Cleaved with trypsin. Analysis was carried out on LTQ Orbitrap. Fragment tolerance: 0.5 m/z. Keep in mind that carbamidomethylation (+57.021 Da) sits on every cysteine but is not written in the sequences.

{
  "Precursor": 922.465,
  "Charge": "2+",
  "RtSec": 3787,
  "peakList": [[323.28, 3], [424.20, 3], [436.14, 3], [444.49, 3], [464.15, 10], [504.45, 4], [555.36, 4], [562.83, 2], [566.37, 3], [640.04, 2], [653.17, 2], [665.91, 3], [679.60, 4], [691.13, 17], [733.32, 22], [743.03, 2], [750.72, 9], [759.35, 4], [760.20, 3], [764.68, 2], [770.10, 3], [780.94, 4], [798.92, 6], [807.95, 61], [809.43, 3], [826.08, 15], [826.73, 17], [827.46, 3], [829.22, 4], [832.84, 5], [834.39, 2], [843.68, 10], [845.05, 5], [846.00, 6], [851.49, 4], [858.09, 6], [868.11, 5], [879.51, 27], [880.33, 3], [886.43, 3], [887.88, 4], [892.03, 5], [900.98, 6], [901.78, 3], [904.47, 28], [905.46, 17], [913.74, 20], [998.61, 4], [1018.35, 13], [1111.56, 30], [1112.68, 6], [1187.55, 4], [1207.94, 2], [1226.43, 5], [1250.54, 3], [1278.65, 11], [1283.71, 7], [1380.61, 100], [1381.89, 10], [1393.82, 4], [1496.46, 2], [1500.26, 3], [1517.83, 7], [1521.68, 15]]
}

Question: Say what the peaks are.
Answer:
  323.28 y3
  566.37 y5
  826.73 y7
  998.61 y9
  1111.56 y10
  1283.71 y12
  1380.61 y13
  691.13 y13++
  1517.83 y14
  759.35 y14++
  807.95 y15++
  843.68 y16++
  464.15 b5
  733.32 b8
  1018.35 b11
  1278.65 b13
  1521.68 b15
  809.43 y7-NH3
  436.14 a5
  1250.54 a13
  913.74 p-H2O++
  1112.68 y10 M+1

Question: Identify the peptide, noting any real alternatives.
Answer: SAAPHPGDIGDFINEGLK(+6.02) - 0.99